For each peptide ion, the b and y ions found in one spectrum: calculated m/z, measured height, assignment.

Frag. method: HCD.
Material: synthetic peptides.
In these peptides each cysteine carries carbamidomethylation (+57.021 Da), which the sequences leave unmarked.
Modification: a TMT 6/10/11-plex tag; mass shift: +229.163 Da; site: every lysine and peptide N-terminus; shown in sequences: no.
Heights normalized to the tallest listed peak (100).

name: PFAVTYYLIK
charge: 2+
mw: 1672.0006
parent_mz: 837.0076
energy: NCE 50
MZ: [474.291, 545.328, 376.276, 644.397, 745.445, 489.360, 602.444, 327.223, 908.508, 765.507, 1071.571]
rel: [100, 93, 42, 38, 24, 17, 7, 4, 4, 3, 2]
annotation: ["b2+", "b3+", "y1+", "b4+", "b5+", "y2+", "y3+", "b1+", "b6+", "y4+", "b7+"]

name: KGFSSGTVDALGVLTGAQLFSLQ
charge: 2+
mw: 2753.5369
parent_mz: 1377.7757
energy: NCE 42
MZ: [789.948, 761.438, 1337.747, 587.428, 839.482, 147.076, 1123.651, 791.518, 1408.784, 260.160, 644.450, 878.550, 965.582, 1022.604, 1222.720, 1578.889, 896.024, 1521.868]
rel: [100, 40, 25, 21, 19, 16, 11, 9, 9, 7, 7, 5, 5, 5, 5, 5, 4, 4]
annotation: ["b12++", "b11++", "b9+", "b1+", "b13++", "y1+", "b7+", "b3+", "b10+", "y2+", "b2+", "b4+", "b5+", "b6+", "b8+", "b12+", "b14++", "b11+"]

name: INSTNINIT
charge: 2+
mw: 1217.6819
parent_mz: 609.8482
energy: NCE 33
MZ: [759.420, 986.547, 872.504, 645.377, 457.297, 544.329, 233.150, 343.254]
rel: [100, 52, 27, 20, 9, 9, 8, 7]
annotation: ["b5+", "b7+", "b6+", "b4+", "b2+", "b3+", "y2+", "b1+"]

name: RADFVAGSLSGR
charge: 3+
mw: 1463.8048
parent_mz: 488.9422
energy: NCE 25
MZ: [286.671, 893.484, 647.347, 409.740, 576.310, 445.258, 360.206, 517.285, 617.343, 175.119, 645.854, 432.257, 473.769, 519.289, 573.827, 746.416, 193.639, 319.172, 324.177, 572.335]
rel: [100, 36, 16, 15, 14, 13, 8, 6, 5, 4, 4, 3, 3, 3, 3, 3, 2, 2, 2, 1]
annotation: ["b3++", "y9+", "y7+", "b5++", "y6+", "b6++", "b4++", "b8++", "b10++", "y1+", "b11++", "y4+", "b7++", "y5+", "b9++", "y8+", "b1++", "y3+", "y7++", "b3+"]

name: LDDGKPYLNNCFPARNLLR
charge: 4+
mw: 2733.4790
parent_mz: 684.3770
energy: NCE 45
MZ: [175.119, 494.297, 573.308, 458.281, 624.355, 343.254, 630.330, 874.956, 515.330, 737.919, 874.457, 680.897, 493.798, 288.203, 839.521, 401.287, 542.824, 420.264, 794.940, 721.400, 987.588, 744.399, 825.930, 630.835, 687.857, 778.740, 816.435, 1146.620, 573.814]
rel: [100, 93, 60, 35, 35, 18, 15, 15, 14, 14, 14, 13, 10, 8, 8, 7, 7, 6, 6, 5, 4, 3, 3, 2, 2, 2, 2, 2, 1]
annotation: ["y1+", "b5++", "b3+", "b2+", "b7++", "b1+", "b4+", "b11++", "y4+", "b9++", "y14++", "b8++", "y8++", "y2+", "y7+", "y3+", "b6++", "y7++", "b10++", "y16+++", "b5+", "y12++", "y13++", "y10++", "y11++", "b16+++", "b17+++", "y9+", "y9++"]

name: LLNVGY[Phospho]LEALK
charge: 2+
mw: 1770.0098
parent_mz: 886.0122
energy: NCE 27
MZ: [376.276, 669.450, 456.338, 343.254, 1102.575, 570.381, 560.397, 1315.686, 1395.749, 1428.770, 489.360, 1211.627, 1201.643, 1282.665, 802.524, 726.471, 969.501, 689.440, 1045.553, 1082.585]
rel: [100, 71, 64, 61, 59, 54, 42, 40, 37, 35, 31, 27, 25, 24, 18, 15, 13, 11, 10, 10]
annotation: ["y1+", "b4+", "b2+", "b1+", "y7+", "b3+", "y3+", "y9+", "b10+", "y10+", "y2+", "b8+", "y8+", "b9+", "y5+", "b5+", "b6+", "y4+", "y6+", "b7+"]

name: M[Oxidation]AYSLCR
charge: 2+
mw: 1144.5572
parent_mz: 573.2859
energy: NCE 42
MZ: [175.119, 769.366, 698.329, 448.234, 535.266, 377.206, 335.150, 611.306, 811.422]
rel: [100, 69, 37, 24, 19, 13, 9, 6, 4]
annotation: ["y1+", "y6+", "y5+", "y3+", "y4+", "b1+", "y2+", "b3+", "b5+"]

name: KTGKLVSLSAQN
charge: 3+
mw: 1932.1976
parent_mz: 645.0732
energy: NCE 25
MZ: [837.050, 901.079, 133.061, 801.531, 261.119, 657.957, 758.016, 701.473, 619.305, 419.188, 608.423, 332.156]
rel: [100, 81, 57, 57, 48, 48, 38, 29, 19, 14, 14, 10]
annotation: ["b10++", "b11++", "y1+", "b9++", "y2+", "b6++", "b8++", "b7++", "y6+", "y4+", "b5++", "y3+"]

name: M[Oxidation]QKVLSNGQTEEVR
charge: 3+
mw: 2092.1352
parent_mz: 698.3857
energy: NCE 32
MZ: [175.119, 910.485, 274.187, 1019.475, 481.299, 1132.559, 932.443, 858.976, 960.019, 537.841, 845.964, 730.918, 403.230, 818.400, 638.378, 431.765, 781.442, 794.946, 1231.628, 377.206, 532.273, 581.357, 633.320, 761.379]
rel: [100, 83, 80, 68, 46, 46, 41, 37, 36, 35, 35, 32, 28, 28, 26, 20, 19, 19, 15, 14, 11, 11, 10, 9]
annotation: ["y1+", "b12++", "y2+", "y9+", "b4++", "y10+", "y8+", "y13++", "b13++", "b5++", "b11++", "b9++", "y3+", "y7+", "b7++", "b3++", "b10++", "y12++", "y11+", "b1+", "y4+", "b6++", "y5+", "y6+"]